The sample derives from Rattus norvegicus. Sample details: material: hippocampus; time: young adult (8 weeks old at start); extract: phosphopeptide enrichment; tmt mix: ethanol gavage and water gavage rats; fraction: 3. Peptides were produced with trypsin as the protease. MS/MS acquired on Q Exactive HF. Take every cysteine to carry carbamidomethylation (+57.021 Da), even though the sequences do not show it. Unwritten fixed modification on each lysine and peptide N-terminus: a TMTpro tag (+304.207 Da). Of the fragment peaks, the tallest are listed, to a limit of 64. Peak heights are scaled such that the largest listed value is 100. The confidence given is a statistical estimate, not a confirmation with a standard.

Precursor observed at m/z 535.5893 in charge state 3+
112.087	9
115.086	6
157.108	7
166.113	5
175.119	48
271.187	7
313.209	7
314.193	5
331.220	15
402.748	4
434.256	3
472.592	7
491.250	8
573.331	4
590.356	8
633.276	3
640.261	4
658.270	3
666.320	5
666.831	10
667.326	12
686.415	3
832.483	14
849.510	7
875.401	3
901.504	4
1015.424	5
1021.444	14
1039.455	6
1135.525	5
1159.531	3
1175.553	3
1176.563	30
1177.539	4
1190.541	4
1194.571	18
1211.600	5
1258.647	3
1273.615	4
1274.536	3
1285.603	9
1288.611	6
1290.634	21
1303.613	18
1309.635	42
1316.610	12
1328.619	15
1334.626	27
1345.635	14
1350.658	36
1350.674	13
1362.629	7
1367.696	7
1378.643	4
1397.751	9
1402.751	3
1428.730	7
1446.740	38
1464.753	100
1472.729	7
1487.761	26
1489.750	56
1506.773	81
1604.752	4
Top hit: ERLES[+79.9663]CDRR 99%
Precursor error: -0.1 ppm
Matched intensity: 21%
Bonds covered: 5 of 8
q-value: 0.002
Protein: Cytochrome b-c1 complex subunit 6, mitochondrial (Uqcrh, Q5M9I5)
Residues the ladder does not order: L3-E4, S5-D7
Ions assigned: {"y1": 175.12, "y2": 331.22, "y2²⁺": 166.11, "b1": 434.26, "b2": 590.36, "b4": 832.48, "b7": 1274.54, "y1-H2O": 157.11, "y2-H2O": 313.21, "y2-NH3": 314.19, "b2-NH3": 573.33, "b3-NH3": 686.42, "b5-H3PO4": 901.50, "b7-H3PO4": 1176.56, "b8-H3PO4²⁺": 666.83, "precursor": 1604.75, "immonium R-NH3": 112.09}